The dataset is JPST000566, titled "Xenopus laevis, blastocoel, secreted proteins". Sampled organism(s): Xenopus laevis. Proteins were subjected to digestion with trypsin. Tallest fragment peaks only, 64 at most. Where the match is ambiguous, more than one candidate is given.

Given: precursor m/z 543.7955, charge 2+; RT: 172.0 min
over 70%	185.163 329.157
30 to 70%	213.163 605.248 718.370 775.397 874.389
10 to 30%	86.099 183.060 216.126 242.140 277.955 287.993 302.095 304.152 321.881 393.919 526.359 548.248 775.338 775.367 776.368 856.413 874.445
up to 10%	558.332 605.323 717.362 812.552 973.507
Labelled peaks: immonium L/I = 86.099; a2 = 185.163; b2 = 213.163; y2 = 304.152; y4 = 548.248; y5 = 605.248; y6 = 718.370; y7 = 775.367; y7 M+1 = 776.368; y8-H2O = 856.413; y8 = 874.445; y9 = 973.507
Candidate sequences:
1. LVVGLGDEER - 99%
Mods: none; Monoisotopic mass: 1085.5717 Da; Share of listed intensity explained: 50%; Bond coverage: 7 of 9; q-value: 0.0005; From protein: Granulin L homeolog isoform X1 (grn.L, A0A1L8ES81); Protein positions: 205-214; Taxon: Xenopus laevis